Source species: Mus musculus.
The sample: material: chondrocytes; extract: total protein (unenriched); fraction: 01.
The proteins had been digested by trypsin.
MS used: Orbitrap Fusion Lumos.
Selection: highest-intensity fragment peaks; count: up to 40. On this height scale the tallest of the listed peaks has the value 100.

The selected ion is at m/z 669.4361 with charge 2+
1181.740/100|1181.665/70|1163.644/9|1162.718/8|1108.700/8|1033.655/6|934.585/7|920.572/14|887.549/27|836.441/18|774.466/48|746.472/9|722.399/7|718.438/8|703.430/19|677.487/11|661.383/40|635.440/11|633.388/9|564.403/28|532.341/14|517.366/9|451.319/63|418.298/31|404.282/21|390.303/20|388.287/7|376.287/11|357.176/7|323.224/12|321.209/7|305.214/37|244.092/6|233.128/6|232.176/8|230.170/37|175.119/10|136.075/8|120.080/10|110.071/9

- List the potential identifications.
  [TMTpro]-VLADALK[TMTpro] [fairly high, 90%]; alternatively [TMTpro]-LLDGALK[TMTpro] [very low, 5%]

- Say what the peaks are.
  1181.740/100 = none|1181.665/70 = none|1163.644/9 = none|1162.718/8 = none|1108.700/8 = none|1033.655/6 = none|934.585/7 = y6+|920.572/14 = none|887.549/27 = b6+|836.441/18 = none|774.466/48 = b5+|746.472/9 = a5+|722.399/7 = none|718.438/8 = none|703.430/19 = b4+|677.487/11 = none|661.383/40 = none|635.440/11 = y3+|633.388/9 = none|564.403/28 = y2+|532.341/14 = none|517.366/9 = b2+|451.319/63 = y1+|418.298/31 = none|404.282/21 = b1+|390.303/20 = none|388.287/7 = none|376.287/11 = a1+|357.176/7 = none|323.224/12 = none|321.209/7 = none|305.214/37 = whole tag|244.092/6 = none|233.128/6 = none|232.176/8 = none|230.170/37 = none|175.119/10 = none|136.075/8 = none|120.080/10 = none|110.071/9 = none

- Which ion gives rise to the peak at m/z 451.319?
  It is y1+ at m/z 451.319: the last residue (K), charge 1+.

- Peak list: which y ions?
  y1, y2, y3 and y6.

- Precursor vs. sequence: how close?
  The m/z should be 669.4360 in theory, so the error is +0.1 ppm.